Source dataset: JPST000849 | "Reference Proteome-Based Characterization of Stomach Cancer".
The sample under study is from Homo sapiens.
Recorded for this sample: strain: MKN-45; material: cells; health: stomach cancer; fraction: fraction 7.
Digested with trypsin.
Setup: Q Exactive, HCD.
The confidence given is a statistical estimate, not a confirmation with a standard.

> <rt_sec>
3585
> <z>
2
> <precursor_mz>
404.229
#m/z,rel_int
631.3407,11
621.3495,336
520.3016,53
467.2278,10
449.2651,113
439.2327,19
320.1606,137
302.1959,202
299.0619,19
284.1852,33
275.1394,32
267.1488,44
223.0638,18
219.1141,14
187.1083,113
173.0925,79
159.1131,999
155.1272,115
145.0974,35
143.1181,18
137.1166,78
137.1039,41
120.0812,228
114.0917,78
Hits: {"SVTAFFK[+8.0142]": 0.99}
Matched intensity: 90%; Cleavages seen: 5 of 6; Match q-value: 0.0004; Organism: Homo sapiens
Peak identities: 159.1131 a2 | 621.3495 y5 | 120.0812 imm(F) | 302.1959 y2 | 320.1606 int(TAF) | 155.1272 y1 | 187.1083 b2 | 449.2651 y3 | 173.0925 int(TA) | 137.1166 y1-H2O | 520.3016 y4 | 145.0974 int(TA-CO) | 284.1852 y2-H2O | 219.1141 int(AF) | 467.2278 int(TAFF)